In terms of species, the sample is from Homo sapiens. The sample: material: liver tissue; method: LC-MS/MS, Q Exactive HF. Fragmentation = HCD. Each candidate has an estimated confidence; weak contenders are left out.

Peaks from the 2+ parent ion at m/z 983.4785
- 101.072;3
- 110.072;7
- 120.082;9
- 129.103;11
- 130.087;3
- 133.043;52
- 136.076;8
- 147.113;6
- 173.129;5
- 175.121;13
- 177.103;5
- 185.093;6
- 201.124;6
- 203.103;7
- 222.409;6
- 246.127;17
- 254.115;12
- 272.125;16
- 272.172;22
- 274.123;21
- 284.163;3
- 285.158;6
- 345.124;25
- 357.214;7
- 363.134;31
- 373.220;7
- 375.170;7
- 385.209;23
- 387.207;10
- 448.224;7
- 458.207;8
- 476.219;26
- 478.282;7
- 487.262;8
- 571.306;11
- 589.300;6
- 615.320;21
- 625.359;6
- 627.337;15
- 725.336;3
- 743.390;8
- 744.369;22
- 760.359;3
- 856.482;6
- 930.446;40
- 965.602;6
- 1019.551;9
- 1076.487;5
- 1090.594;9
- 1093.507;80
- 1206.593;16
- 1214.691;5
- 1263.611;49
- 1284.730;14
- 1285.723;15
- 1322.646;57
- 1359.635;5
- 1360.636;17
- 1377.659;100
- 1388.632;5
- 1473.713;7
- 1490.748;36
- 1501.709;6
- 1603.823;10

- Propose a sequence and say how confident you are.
  * TTC[Carbamidomethyl]LINGIYWEQNTPR | near certain

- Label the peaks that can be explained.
  y1 175.121
y2 272.172
y3 373.220
y4 487.262
y5 615.320
y6 744.369
y7 930.446
y8 1093.507
y9 1206.593
y10 1263.611
y11 1377.659
y12 1490.748
y13 1603.823
b2 203.103
b3 363.134
b4 476.219
b5 589.300
b7 760.359
y8-NH3 1076.487
y11-H2O 1359.635
y11-NH3 1360.636
y12-NH3 1473.713
b2-H2O 185.093
b3-H2O 345.124
b4-H2O 458.207
a4 448.224
internal-C[Carbamidomethyl]L-CO 246.127
internal-C[Carbamidomethyl]L 274.123
internal-ING 285.158
internal-TC[Carbamidomethyl]L 375.170
internal-C[Carbamidomethyl]LI 387.207
immonium Q 101.072
immonium C(cam) 133.043
immonium Y 136.076